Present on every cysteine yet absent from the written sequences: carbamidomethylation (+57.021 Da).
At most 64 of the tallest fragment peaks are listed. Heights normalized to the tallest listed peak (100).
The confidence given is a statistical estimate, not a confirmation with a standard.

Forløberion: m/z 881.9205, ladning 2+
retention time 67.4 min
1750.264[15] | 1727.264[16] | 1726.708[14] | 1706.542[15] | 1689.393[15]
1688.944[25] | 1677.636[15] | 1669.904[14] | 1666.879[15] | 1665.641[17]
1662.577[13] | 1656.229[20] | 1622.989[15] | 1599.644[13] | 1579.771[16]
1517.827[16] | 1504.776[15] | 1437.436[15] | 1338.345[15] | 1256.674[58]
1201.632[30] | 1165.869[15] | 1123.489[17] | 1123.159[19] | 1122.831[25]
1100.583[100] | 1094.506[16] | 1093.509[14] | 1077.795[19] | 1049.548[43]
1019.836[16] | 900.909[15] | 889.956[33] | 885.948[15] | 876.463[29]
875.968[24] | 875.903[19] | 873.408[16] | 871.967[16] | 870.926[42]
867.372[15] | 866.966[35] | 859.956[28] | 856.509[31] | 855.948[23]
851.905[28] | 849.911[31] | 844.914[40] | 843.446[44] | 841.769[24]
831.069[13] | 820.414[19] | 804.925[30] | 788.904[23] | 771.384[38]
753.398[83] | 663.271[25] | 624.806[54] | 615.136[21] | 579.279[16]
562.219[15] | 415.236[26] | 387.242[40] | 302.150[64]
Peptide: M[Oxidation]LDDATPAEVVELMGR (0.60)
Measured neutral mass: 1761.826 Da
Ions assigned: y10 1100.583, y11 1201.632, b5 562.219, b6 663.271, prec-NH3++ 873.408

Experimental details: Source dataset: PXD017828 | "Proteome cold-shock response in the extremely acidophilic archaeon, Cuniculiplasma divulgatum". Biological source: Cuniculiplasma divulgatum. The proteins underwent trypsin digestion.